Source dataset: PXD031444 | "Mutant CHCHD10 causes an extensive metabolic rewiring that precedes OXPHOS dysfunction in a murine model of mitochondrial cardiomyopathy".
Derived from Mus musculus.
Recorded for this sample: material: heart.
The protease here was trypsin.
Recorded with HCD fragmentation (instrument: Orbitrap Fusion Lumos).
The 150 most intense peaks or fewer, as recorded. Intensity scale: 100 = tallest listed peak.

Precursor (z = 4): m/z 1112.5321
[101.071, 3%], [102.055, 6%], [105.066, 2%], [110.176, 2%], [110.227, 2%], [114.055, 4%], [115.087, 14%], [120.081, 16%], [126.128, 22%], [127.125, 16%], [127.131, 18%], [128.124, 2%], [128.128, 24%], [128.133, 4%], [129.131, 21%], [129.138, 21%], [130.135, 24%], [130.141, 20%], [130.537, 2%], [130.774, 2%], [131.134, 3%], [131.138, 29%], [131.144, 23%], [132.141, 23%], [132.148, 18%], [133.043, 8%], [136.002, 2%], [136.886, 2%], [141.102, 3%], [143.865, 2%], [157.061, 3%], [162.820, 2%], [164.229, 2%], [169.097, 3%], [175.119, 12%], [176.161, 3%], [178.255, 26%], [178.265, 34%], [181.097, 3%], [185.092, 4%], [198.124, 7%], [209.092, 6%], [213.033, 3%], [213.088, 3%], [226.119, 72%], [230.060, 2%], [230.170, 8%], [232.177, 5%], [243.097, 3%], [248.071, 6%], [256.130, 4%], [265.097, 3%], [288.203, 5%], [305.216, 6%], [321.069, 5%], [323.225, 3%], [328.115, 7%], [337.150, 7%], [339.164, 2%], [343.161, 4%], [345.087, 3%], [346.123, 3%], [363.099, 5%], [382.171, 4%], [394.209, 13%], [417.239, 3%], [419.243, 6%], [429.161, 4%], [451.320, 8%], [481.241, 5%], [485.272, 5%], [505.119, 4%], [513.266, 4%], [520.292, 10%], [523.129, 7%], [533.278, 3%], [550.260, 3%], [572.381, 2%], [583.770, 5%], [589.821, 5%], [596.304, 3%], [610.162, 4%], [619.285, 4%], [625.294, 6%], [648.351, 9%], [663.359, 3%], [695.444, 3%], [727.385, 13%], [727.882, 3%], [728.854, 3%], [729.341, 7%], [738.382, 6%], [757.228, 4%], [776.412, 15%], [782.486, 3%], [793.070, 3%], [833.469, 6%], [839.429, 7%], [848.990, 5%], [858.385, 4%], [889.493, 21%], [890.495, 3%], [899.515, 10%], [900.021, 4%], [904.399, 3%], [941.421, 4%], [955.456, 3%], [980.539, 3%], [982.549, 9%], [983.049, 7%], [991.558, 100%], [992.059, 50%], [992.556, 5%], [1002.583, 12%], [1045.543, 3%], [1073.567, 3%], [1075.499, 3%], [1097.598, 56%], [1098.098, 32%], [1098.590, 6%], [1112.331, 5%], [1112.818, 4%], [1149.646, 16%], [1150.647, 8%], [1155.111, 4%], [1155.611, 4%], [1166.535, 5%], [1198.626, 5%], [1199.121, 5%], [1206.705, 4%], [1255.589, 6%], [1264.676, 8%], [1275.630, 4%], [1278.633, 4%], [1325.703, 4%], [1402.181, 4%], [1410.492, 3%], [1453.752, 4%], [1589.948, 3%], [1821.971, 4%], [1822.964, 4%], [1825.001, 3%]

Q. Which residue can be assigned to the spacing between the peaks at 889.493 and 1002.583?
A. With a residue mass of 113.084, leucine or isoleucine (L/I) matches the gap of 113.090.

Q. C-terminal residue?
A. Arginine, symbol R.

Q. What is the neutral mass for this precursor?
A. Computed: 4446.099 Da. Method: (m/z − 1.00728) × 4.

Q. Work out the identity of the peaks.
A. y1 +R at 175.119, y2 +L at 288.203, y3 +M at 419.243, y4 +T at 520.292, y5 +Q at 648.351, y6 +Q at 776.412, y7 +L at 889.493, y8 +L at 1002.583, y9 +F at 1149.646, y10 +D at 1264.676, y11^2 +K(tmtpro) at 848.990, y12^2 +T at 899.515, y14^2 +PS at 991.558, y16^2 +PD at 1097.598, y17^2 +D at 1155.111, y18^2 +S at 1198.626, y19^2 +C(cam) at 1278.633, y21^2 +SC(cam) at 1402.181, b1 +(ac)-A at 114.055, b2 +E at 243.097, y14-H2O^2 at 982.549, int(PA-CO) at 141.102, int(PA) at 169.097, int(PS) at 185.092, int(PQ-CO) at 198.124, int(DP) at 213.088, int(PQ) at 226.119, int(SC(cam)-H2O) at 230.060, int(SC(cam)) at 248.071, int(PAS) at 256.130, int(C(cam)C(cam)) at 321.069, int(DPD) at 328.115, int(PASS) at 343.161, int(C(cam)SD-H2O) at 345.087, int(TDE) at 346.123, int(C(cam)SD) at 363.099, int(PQPA) at 394.209, int(PQPAS) at 481.241, int(PASSGL) at 513.266, int(C(cam)C(cam)SD) at 523.129, int(PSTK(tmtpro)D) at 833.469, int(PSTK(tmtpro)DF) at 980.539, imm. Q at 101.071, imm. E at 102.055, imm. F at 120.081, imm. C(cam) at 133.043, whole tag at 305.216, reporter ion at 126.128, reporter ion at 127.125, reporter ion at 127.131, reporter ion at 128.124, reporter ion at 128.128, reporter ion at 128.133, reporter ion at 129.131, reporter ion at 129.138, reporter ion at 130.135, reporter ion at 130.141, reporter ion at 131.134, reporter ion at 131.138, reporter ion at 131.144, reporter ion at 132.141, reporter ion at 132.148, y7 iso1 at 890.495, y12^2 iso1 at 900.021, y14-H2O^2 iso1 at 983.049, y14^2 iso1 at 992.059, y14^2 iso2 at 992.556, y16^2 iso1 at 1098.098, y16^2 iso2 at 1098.590, y9 iso1 at 1150.647, y17^2 iso1 at 1155.611, y18^2 iso1 at 1199.121

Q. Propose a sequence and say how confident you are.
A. (ac)-AEPQPASSGLTDETAFSC(cam)C(cam)SDPDPSTK(tmtpro)DFLLQQTMLR
Posterior probability: 90%
Close rivals: -

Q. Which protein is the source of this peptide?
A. Lactoylglutathione lyase (Glo1, Q9CPU0), residues 2 to 38.

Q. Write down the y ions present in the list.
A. y1, y2, y3, y4, y5, y6, y7, y8, y9, y10, y11, y12, y14, y16, y17, y18, y19 and y21.

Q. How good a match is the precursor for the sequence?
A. The expected m/z is 1112.5229, making the error +8.2 ppm.